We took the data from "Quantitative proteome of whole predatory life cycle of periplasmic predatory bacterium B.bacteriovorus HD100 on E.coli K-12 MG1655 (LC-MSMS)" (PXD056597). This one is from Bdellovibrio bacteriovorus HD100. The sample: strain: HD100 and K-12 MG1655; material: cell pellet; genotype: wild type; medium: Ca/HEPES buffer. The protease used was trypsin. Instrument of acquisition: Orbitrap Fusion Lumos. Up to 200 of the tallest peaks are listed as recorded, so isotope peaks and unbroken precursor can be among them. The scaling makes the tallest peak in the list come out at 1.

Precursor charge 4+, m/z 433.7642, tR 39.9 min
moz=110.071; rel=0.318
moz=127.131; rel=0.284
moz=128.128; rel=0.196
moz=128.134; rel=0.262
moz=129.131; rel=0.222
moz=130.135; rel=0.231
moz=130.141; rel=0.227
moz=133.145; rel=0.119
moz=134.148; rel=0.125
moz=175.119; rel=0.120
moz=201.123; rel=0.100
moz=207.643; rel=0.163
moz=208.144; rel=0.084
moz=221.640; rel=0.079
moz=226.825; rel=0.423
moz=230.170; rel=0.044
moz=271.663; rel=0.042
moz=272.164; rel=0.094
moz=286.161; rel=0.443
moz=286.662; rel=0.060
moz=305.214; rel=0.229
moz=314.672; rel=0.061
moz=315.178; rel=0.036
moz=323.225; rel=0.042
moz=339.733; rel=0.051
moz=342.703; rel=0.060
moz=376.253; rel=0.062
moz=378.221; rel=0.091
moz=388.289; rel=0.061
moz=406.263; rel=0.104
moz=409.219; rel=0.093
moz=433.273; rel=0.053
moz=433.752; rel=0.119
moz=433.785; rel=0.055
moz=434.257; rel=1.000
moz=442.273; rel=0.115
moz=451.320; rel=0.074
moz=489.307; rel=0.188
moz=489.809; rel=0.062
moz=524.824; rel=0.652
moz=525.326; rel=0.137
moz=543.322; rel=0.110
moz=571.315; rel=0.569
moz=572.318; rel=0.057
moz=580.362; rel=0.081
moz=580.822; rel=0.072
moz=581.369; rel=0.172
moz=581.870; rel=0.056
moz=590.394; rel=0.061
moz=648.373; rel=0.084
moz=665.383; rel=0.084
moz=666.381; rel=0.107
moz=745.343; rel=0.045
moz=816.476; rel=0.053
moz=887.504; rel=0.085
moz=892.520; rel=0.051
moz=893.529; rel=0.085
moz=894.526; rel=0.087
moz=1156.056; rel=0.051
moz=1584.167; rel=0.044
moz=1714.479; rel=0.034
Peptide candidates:
- [TMTpro]-EHIAVAEAK[TMTpro]R (confidence 90%)
Mods: a TMTpro tag on the N-terminus and a TMTpro tag on K9
Calculated monoisotopic mass: 1731.0288 Da
Precursor error: -0.7 ppm
Bonds covered: 5 of 9
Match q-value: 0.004
Protein match: Small ribosomal subunit protein uS2 (rpsB, Q6MGY6)
Residues: 169-178
Peak annotations: 175.119 y1, 339.733 y3^2, 226.825 y3^3, 489.307 y6^2, 524.824 y7^2, 581.369 y8^2, 571.315 b2, 286.161 b2^2, 342.703 b3^2, 378.221 b4^2, 590.394 y2-NH3, 406.263 a1, 543.322 a2, 110.071 imm H, 305.214 tag ion, 127.131 reporter, 128.128 reporter, 128.134 reporter, 129.131 reporter, 130.135 reporter, 130.141 reporter, 133.145 reporter, 134.148 reporter, 286.662 b2^2 M+1, 489.809 y6^2 M+1, 525.326 y7^2 M+1, 572.318 b2 M+1, 581.870 y8^2 M+1